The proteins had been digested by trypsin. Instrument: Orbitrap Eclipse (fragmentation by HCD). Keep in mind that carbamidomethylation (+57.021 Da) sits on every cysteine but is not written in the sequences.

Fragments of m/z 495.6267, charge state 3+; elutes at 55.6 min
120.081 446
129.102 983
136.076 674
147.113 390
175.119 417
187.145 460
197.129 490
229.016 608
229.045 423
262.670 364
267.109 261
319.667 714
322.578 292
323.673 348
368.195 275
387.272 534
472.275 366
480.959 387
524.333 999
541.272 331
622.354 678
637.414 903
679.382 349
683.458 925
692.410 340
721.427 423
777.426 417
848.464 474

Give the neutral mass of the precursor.
1483.858 Da, obtained as 3 × (m/z − 1.00728).

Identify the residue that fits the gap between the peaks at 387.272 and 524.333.
Gap of 137.061 observed, consistent with residue mass 137.059 for histidine (H).

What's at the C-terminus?
Arginine, symbol R.

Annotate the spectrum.
* 175.119 = y1
* 387.272 = y3
* 524.333 = y4
* 262.670 = y4++
* 637.414 = y5
* 692.410 = y12++
* 541.272 = b5
* 319.667 = b6++
* 368.195 = b7++
* 848.464 = b8
* 472.275 = b9-H2O++

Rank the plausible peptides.
TPDRAPPLLHLVR
How sure: 0.99

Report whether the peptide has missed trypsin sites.
1 found, after R4.

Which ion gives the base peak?
m/z 524.333 is labelled y4, which refers to the last 4 residues (HLVR), charge 1+.

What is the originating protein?
Tyrosine-protein phosphatase non-receptor type 5 (PTPN5, P54829), residues 464 to 476.